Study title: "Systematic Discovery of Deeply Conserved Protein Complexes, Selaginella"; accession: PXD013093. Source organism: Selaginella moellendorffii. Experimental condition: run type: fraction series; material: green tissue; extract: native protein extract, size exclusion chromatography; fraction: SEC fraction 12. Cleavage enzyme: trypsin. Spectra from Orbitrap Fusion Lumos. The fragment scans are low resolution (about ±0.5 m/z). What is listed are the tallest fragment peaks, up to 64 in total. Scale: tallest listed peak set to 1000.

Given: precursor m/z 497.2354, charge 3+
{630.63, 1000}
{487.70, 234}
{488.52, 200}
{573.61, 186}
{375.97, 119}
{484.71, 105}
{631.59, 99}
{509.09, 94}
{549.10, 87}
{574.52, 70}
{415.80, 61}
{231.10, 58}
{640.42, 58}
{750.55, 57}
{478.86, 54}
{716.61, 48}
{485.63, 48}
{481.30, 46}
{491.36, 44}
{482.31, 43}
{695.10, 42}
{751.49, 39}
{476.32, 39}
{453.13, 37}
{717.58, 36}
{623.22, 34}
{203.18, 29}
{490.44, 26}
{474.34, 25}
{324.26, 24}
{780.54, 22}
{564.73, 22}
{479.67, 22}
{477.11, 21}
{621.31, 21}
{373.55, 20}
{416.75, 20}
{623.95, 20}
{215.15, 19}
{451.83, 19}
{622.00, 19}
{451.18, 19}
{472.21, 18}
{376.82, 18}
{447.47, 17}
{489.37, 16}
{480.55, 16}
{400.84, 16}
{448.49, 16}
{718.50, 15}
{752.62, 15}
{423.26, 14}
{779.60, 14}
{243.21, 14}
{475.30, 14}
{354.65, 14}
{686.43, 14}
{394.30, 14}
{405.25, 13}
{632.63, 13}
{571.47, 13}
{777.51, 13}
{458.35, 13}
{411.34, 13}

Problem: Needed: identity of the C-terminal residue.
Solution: Arginine (R).

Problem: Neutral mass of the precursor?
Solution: In daltons, 1488.684, from (m/z − 1.00728) × 3.

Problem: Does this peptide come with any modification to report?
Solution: None to report.

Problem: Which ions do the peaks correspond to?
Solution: 549.10 [y10++] | 630.63 [y11++] | 695.10 [y12++] | 231.10 [b2] | 509.09 [b4] | 375.97 [b3-H2O] | 203.18 [a2] | 376.82 [b3-H2O isotope]

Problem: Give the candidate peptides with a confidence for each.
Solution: TEYDESGPSIVHR [0.95]

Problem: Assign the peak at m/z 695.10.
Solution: The signal at m/z 695.10 is annotated y12++: the last 12 residues (EYDESGPSIVHR), charge 2+.

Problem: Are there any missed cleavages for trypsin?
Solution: None were missed.

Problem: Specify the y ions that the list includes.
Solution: y10, y11 and y12.